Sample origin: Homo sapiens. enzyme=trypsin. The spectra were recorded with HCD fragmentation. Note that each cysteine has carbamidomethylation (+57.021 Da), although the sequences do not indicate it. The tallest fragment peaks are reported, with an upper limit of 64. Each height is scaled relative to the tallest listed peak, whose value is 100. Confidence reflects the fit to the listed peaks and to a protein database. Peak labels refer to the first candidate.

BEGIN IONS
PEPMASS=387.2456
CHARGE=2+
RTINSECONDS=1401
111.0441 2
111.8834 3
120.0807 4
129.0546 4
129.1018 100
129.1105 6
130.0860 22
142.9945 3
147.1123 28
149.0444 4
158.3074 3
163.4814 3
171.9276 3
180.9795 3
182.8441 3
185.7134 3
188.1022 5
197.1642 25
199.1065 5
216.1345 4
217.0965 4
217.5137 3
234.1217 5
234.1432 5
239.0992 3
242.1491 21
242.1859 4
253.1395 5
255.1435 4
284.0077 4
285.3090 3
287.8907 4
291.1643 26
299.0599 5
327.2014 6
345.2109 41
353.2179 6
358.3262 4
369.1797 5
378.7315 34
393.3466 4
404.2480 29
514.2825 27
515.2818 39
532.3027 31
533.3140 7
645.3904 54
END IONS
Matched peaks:
y1-H2O	129.1018
y6	645.3904
y5-NH3	515.2818
precursor-NH3++	378.7315
y5	532.3027
y4	404.2480
y1	147.1123
y3	291.1643
y1-NH3	130.0860
internal IQ	242.1491
b3-NH3	353.2179
y2	234.1432
b2	242.1859
y2-H2O	216.1345
Matches:
1. KIQIGSK - confident, 99%
Monoisotopic mass: 772.4807 Da
Error: -5.2 ppm
Matched intensity: 65%
Backbone bonds with an ion: 6 of 6
Neutral mass: 772.477 Da
Residues whose order the peaks leave open: none